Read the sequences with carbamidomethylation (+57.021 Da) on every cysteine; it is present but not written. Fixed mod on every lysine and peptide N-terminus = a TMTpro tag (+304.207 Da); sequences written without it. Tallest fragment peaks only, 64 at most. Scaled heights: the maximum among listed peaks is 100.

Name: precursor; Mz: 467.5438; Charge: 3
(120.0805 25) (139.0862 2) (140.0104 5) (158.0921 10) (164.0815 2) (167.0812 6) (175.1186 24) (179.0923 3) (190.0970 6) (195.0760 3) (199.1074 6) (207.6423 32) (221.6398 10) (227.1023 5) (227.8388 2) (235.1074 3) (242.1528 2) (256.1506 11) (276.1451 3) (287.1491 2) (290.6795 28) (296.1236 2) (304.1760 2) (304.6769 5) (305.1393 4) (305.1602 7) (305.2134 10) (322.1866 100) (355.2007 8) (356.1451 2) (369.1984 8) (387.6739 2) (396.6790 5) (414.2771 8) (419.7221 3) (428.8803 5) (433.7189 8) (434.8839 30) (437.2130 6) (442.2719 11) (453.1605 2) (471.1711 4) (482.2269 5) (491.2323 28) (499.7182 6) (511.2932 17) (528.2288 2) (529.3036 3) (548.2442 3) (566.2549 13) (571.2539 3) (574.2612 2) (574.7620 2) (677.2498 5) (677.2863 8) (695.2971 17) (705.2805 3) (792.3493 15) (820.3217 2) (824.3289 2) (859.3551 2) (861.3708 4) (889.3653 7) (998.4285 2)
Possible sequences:
  HS[+79.9663]PEEDFR: 99%
Mods: phosphorylation on S2
Elemental formula: C51[13C]7H87N14[15N]2O22P
Intensity explained: 71%
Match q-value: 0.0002
Protein match: RNA-binding protein 12B (RBM12B, Q8IXT5)
Protein positions: 709-716
Organism: Homo sapiens
Precursor neutral mass: 1399.610 Da
Assigned peaks:
322.1866 y2
434.8839 parent-H3PO4^3
491.2323 b6-H3PO4^2
120.0805 imm. F
175.1186 y1
511.2932 b2-H3PO4
695.2971 y5
792.3493 y6
566.2549 y4
442.2719 b1
256.1506 b2-H3PO4^2
305.2134 whole tag
158.0921 y1-NH3
221.6398 b1^2
677.2863 y5-H2O
414.2771 a1
369.1984 b4-H3PO4^2
433.7189 b5-H3PO4^2
305.1602 y2-NH3
437.2130 y3
199.1074 int(PE-CO)
304.6769 b3-H3PO4^2
227.1023 int(PE)
396.6790 y6^2
861.3708 y7-H3PO4
471.1711 y7-H2O^2
305.1393 b2^2
548.2442 y4-H2O
387.6739 y6-H2O^2
304.1760 y2-H2O
356.1451 int(PEE)

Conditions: This one is from Homo sapiens. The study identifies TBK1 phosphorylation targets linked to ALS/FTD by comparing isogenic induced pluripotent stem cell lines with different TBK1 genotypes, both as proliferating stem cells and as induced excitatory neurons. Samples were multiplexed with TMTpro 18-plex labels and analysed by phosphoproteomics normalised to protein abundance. Conditions of this sample: method: TMTpro 18-plex, Orbitrap HCD MS2. Proteolysis was carried out with trypsin. Fragmentation = HCD.